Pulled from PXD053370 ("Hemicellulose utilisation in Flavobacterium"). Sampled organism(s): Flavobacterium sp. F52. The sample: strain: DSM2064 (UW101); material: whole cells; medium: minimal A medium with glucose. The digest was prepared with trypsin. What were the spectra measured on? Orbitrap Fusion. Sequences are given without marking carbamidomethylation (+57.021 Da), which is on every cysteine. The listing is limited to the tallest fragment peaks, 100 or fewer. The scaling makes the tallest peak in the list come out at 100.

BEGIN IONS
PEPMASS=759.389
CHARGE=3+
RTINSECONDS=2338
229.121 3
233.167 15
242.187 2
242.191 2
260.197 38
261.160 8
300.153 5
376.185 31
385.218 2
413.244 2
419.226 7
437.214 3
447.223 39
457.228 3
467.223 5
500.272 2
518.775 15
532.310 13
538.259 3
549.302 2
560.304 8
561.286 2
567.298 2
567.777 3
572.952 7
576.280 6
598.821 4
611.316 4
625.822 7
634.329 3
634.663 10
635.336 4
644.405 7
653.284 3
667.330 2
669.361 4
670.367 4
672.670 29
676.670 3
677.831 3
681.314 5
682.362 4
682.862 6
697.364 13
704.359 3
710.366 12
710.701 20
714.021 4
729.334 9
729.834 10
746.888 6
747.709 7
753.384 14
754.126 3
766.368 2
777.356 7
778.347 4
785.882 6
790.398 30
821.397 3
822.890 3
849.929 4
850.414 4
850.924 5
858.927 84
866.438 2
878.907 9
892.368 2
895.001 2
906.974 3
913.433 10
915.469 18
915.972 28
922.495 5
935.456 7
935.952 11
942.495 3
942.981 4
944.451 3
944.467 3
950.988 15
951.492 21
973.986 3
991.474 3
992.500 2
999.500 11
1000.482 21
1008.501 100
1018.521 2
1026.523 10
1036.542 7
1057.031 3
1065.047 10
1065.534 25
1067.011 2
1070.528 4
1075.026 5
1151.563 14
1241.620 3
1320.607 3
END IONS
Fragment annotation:
y2 260.197
y5 644.405
y7 922.495
y8 1036.542
y8²⁺ 518.775
y9 1151.563
y9²⁺ 576.280
y10²⁺ 625.822
y11²⁺ 682.362
y12²⁺ 746.888
y13²⁺ 790.398
y14²⁺ 858.927
y15²⁺ 915.469
y16²⁺ 950.988
y16³⁺ 634.329
y17²⁺ 1008.501
y17³⁺ 672.670
y18²⁺ 1065.047
y18³⁺ 710.366
b2 261.160
b3 376.185
b4 447.223
b5 560.304
b6 697.364
b8 913.433
b8²⁺ 457.228
b9 1026.523
b12²⁺ 677.831
b18²⁺ 1065.534
y2-H2O 242.187
y8-H2O 1018.521
y9-NH3²⁺ 567.777
y14-H2O²⁺ 849.929
y14-NH3²⁺ 850.414
y17-H2O²⁺ 999.500
b17-NH3²⁺ 1000.482
a2 233.167
a4 419.226
a5 532.310
p-H2O³⁺ 753.384
internal-IDA 300.153
internal-DRL 385.218
internal-DAIH 437.214
internal-IHSE 467.223
y18³⁺ isotope 710.701
y15²⁺ isotope 915.972
y16²⁺ isotope 951.492
What it could be:
1. FIDAIHSELVDNYDRLDLK [0.99]
Modifications: none
Elemental formula: C102H158N26O33
Calculated monoisotopic mass: 2275.1485 Da
Measured neutral mass: 2275.145 Da
Residues whose order the peaks leave open: Y13-D14, R15-D17